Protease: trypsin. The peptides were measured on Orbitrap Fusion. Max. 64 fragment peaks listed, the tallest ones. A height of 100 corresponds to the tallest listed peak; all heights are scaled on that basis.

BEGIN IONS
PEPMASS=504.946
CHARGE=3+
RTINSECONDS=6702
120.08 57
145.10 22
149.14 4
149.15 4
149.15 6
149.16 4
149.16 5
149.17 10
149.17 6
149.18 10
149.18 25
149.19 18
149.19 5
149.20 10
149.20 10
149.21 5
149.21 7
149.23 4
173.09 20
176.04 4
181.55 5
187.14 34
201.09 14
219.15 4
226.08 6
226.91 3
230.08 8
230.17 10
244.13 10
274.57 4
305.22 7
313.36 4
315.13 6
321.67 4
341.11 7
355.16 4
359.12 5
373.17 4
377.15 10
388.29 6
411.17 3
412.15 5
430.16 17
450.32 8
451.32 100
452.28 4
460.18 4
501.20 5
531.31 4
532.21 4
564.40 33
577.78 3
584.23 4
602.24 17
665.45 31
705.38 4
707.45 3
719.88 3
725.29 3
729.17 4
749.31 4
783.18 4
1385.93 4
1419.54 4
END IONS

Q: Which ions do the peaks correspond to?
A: 120.08 imm. F, 145.10 a2, 173.09 b2, 201.09 internal-AE, 230.08 internal-ND, 244.13 b3, 305.22 cleaved tag, 315.13 internal-AEN, 341.11 internal-END-H2O, 355.16 b4-H2O, 359.12 internal-END, 373.17 b4, 377.15 internal-NDF, 430.16 internal-AEND, 451.32 y1, 564.40 y2, 584.23 b6-H2O, 602.24 b6, 665.45 y3, 749.31 b7

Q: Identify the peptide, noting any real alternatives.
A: TAAENDFVTLK[+304.2071] 0.99

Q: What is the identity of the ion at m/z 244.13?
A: That peak, m/z 244.13, is b3: the first 3 residues (TAA), charge 1+.

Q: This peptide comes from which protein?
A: Keratin, type II cytoskeletal 2 epidermal (KRT2, P35908, Homo sapiens), residues 276 to 286.

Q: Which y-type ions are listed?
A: y1, y2 and y3.

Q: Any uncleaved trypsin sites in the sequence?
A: There are none.